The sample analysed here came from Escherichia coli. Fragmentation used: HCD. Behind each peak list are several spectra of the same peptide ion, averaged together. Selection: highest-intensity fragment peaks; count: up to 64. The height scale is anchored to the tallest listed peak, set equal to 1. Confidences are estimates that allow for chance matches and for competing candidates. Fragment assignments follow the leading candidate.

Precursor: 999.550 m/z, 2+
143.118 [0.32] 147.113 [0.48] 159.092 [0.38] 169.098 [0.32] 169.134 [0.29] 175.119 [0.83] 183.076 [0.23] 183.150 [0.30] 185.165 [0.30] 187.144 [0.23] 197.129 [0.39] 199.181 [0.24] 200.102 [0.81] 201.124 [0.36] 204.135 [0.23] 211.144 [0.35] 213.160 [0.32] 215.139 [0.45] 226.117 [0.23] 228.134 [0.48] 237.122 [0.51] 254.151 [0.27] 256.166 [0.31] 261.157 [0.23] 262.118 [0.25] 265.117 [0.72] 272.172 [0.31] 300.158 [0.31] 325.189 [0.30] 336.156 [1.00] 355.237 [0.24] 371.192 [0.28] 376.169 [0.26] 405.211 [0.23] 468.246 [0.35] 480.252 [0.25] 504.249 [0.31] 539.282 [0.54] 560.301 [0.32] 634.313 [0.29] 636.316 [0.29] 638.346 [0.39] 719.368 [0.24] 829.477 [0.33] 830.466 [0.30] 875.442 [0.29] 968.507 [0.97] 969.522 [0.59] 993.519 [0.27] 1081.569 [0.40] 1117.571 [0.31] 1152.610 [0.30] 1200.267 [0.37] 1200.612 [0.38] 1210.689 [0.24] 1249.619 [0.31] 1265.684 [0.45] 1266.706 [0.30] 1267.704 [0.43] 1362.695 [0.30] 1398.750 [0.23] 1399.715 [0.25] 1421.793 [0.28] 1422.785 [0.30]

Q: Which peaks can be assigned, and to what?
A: 147.113: y1; 159.092: imm W; 200.102: internal AAG; 228.134: internal AGV; 237.122: a2; 265.117: b2; 336.156: b3; 376.169: internal PFM; 405.211: internal YAVA; 480.252: y3; 634.313: b7; 636.316: internal PFMLF; 968.507: y7; 969.522: y7 isotope; 1081.569: y8; 1152.610: y9; 1265.684: y10; 1266.706: y10 isotope; 1267.704: y10 2nd isotope; 1421.793: y12; 1422.785: y12 isotope

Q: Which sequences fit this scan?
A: TYAVAAGVLALPFMLFWK (99%)